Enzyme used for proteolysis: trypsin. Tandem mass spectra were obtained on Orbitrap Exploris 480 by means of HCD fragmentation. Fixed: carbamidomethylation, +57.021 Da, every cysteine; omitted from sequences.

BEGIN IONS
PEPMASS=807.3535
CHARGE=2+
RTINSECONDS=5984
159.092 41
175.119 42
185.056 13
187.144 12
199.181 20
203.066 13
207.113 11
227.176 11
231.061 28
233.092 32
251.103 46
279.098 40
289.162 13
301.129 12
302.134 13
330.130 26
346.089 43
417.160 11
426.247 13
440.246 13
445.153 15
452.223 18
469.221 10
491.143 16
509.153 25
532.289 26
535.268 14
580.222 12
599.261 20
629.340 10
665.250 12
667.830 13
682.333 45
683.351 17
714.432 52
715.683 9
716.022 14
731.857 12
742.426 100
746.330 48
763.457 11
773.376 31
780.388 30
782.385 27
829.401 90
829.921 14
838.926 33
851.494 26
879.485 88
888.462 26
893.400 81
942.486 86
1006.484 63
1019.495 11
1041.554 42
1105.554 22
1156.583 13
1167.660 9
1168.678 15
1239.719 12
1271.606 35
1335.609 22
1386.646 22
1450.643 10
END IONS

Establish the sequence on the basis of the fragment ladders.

The uncharged mass of the precursor at m/z 807.3535 (2+) is 1612.692 Da.

y ions in order from the C-terminus, measured from water plus a proton (19.018):
y1 175.119: +156.101 = R
y2 289.162: +114.043 = N
y3 452.223: +163.061 = Y
y4 599.261: +147.038 = M(+15.99)
y5 746.330: +147.069 = F
y6 893.400: +147.070 = F
y7 1006.484: +113.084 = L/I
y8 1105.554: +99.070 = V
y10 1335.609: +230.055 = maybe D + D
y11 1450.643: +115.034 = D
From the end of the y ladder to the whole peptide (MH+): 163.06 = Y

b series, read from the N-terminus, beginning at a proton (1.007):
b2 279.098: +278.091 = perhaps D + Y, or F + M, or M + M(+15.99) (order unknown)
b4 509.153: +230.055 = maybe D + D

Reading, N- to C-terminus: YD[230.055 Da]VLFFM[+15.9949]YNR (unresolved stretches are given as masses). L = Leu or Ile.

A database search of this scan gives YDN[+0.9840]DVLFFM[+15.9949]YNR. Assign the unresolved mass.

N[+0.9840]D accounts for the 230.055 gap (calc. 230.054).
Whole peptide: calculated 1612.687 Da, measured 1612.692.

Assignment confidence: very strong, 98%
Assigned peaks: 175.119: y1, 289.162: y2, 452.223: y3, 599.261: y4, 746.330: y5, 893.400: y6, 1006.484: y7, 1105.554: y8, 1335.609: y10, 1450.643: y11, 279.098: b2, 509.153: b4, 535.268: y4-CH4SO, 682.333: y5-CH4SO, 829.401: y6-CH4SO, 942.486: y7-CH4SO, 1041.554: y8-CH4SO, 1156.583: y9-CH4SO, 1271.606: y10-CH4SO, 491.143: b4-H2O, 251.103: a2, 330.130: int N[+0.9840]DV, 346.089: int DN[+0.9840]D